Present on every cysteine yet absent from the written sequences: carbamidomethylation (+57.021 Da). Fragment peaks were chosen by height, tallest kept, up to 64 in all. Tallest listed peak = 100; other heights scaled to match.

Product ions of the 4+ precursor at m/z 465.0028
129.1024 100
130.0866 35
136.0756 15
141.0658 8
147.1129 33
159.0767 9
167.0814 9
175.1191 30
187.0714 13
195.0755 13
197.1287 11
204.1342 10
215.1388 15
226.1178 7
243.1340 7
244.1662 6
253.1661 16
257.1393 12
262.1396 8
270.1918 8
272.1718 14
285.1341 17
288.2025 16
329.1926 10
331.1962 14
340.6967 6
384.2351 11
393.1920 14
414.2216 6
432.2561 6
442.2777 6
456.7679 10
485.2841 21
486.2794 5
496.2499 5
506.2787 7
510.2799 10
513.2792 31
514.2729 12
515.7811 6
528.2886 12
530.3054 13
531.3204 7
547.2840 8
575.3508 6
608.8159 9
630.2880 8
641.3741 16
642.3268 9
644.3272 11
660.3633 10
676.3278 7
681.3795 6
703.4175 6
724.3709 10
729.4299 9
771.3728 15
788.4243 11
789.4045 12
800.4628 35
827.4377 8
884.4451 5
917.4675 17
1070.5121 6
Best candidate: IRNEKGEIEQERIDK (prob. 0.65); else IRNEKGEIEQERLDK (prob. 0.30)
Neutral mass: 1855.982 Da
Fragment matches for the leading candidate:
* 147.1129 = y_1
* 262.1396 = y_2
* 531.3204 = y_4
* 660.3633 = y_5
* 788.4243 = y_6
* 917.4675 = y_7
* 515.7811 = y_8++
* 608.8159 = y_10++
* 270.1918 = b_2
* 384.2351 = b_3
* 513.2792 = b_4
* 257.1393 = b_4++
* 641.3741 = b_5
* 827.4377 = b_7
* 414.2216 = b_7++
* 129.1024 = y_1-H2O
* 130.0866 = y_1-NH3
* 253.1661 = b_2-NH3
* 496.2499 = b_4-NH3
* 340.6967 = b_6-H2O++
* 485.2841 = a_4
* 528.2886 = int. RNEK

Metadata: The sample under study is from Homo sapiens. Sample details: material: cell line; strain: OVCAR5. Proteins were digested with trypsin. The fragmentation method was HCD.